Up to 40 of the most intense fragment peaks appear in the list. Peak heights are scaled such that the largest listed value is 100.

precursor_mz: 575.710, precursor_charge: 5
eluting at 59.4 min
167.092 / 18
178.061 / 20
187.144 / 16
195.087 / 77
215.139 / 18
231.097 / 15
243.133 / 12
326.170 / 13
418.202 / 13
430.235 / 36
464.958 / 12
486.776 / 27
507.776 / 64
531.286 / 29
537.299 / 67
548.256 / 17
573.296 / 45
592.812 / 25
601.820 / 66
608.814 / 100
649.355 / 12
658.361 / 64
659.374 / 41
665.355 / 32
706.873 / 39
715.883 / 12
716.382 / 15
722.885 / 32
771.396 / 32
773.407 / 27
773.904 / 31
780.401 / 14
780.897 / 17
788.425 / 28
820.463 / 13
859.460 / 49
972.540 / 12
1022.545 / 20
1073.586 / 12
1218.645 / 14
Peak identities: 418.202: y3 +NER; 531.286: y4 +L; 659.374: y5 +K; 788.425: y6 +E; 859.460: y7 +A; 430.235: y7++; 972.540: y8 +L; 486.776: y8++; 1073.586: y9 +T; 537.299: y9++; 601.820: y10++ +E; 658.361: y11++ +L; 722.885: y12++ +E; 195.087: b2 +GH; 773.407: b7; 507.776: b9++ +LQ; 573.296: b10++ +M; 608.814: b11++ +A; 665.355: b12++ +L; 715.883: b13++ +T; 780.401: b14++ +E; 771.396: y6-NH3; 592.812: y10-H2O++; 649.355: y11-H2O++; 706.873: b13-H2O++; 167.092: a2; 187.144: internal LT-CO; 215.139: internal LT; 231.097: internal TE; 243.133: internal EL; 716.382: b13++ M+1; 780.897: b14++ M+1
ID: GHPDRLPLQMALTELETLAEKLNER
Reliability: high, 99%
Next best: none found
Chemical formula: C124H208N36O40S; Calculated mass: 2873.5069 Da; Matched intensity: 88%; Observed mass: 2873.514 Da; Residues the ladder does not order: G1-H2, P3-P7, L8-Q9, N23-R25

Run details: Sample species: Homo sapiens. Digestion protease: trypsin. Dissociation method: HCD.